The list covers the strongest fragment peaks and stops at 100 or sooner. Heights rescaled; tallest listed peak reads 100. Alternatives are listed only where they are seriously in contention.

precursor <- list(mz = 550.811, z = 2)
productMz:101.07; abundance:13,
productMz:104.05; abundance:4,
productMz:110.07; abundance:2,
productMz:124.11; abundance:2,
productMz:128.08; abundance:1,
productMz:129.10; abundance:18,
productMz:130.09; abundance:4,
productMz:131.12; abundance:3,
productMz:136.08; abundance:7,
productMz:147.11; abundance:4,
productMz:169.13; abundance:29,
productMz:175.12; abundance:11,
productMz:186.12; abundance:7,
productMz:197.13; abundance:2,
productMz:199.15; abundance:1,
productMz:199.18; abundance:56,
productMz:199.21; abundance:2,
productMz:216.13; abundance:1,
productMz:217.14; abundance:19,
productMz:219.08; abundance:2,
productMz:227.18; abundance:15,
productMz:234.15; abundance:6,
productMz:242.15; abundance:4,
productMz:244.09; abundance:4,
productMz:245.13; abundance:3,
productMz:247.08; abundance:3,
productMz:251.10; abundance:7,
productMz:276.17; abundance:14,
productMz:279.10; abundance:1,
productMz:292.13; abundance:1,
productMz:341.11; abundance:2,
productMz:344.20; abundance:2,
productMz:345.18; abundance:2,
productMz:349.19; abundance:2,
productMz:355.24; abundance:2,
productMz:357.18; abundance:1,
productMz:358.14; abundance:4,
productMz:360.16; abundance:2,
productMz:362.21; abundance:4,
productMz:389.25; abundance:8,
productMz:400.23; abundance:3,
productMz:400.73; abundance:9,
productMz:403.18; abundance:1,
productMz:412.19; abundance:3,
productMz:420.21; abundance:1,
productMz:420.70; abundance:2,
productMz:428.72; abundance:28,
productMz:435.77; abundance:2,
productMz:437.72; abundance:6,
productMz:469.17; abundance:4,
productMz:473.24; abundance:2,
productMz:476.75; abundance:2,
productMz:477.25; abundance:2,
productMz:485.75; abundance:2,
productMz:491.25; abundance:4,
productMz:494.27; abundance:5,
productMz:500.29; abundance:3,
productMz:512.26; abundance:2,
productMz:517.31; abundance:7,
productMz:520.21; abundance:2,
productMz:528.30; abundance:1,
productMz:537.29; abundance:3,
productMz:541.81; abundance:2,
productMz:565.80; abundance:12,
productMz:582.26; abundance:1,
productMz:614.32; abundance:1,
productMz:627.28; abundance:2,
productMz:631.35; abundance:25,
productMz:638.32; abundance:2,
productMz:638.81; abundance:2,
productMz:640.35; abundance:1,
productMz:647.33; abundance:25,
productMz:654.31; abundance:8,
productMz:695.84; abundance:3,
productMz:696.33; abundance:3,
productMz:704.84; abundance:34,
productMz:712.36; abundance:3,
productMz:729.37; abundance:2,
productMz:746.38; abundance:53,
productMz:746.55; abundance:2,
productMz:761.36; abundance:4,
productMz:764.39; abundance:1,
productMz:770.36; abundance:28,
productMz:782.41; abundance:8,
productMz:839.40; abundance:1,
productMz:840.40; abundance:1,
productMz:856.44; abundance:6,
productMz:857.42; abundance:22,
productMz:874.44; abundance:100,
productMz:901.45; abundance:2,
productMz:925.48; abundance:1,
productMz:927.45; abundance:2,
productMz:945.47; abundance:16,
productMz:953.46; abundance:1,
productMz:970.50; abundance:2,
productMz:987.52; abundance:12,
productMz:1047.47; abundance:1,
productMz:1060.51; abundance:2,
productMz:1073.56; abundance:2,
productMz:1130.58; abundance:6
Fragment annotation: y1 at 175.12, y2 at 276.17, y3 at 389.25, y4 at 517.31, y5 at 631.35, y6 at 746.38, y7 at 874.44, y7^2+ at 437.72, y8 at 987.52, y8^2+ at 494.27, b2 at 227.18, b3 at 355.24, b6 at 712.36, y4-NH3 at 500.29, y7-H2O at 856.44, y7-NH3 at 857.42, y7-H2O^2+ at 428.72, y8-NH3 at 970.50, y8-NH3^2+ at 485.75, a2 at 199.18, parent-H2O^2+ at 541.81, internal LQ at 242.15, internal QD at 244.09, internal LQD at 357.18, internal QDN at 358.14, Q immonium at 101.07
Proposed sequence: LLQDNQITR, secure, 99%
Share of listed intensity explained: 53%
Bond coverage: 8 of 8
Observed mass: 1099.607 Da
Order taken from the database: none
Probable co-eluting peptide: LMDYGKYKYEQSK (3+, m/z 551.61): y1 at 147.11, y2 at 234.15, b2 at 245.13, b3 at 360.16, y3 at 362.21, y4 at 491.25, y5 at 654.31, y6 at 782.41, y7 at 945.47, y8 at 1073.56, y9 at 1130.58

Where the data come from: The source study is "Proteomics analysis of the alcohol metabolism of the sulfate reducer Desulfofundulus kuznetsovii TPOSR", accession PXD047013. The sample material stems from Desulfofundulus sp. TPOSR. Recorded for this sample: strain: TPOSR (DSM 110707); genome: GCF_011393055.1; material: cells; treatment: lactate (20 mM) as electron donor; time: mid-exponential phase. Protein digestion was performed with trypsin. Note that the data were acquired on Orbitrap Exploris 480 with HCD fragmentation.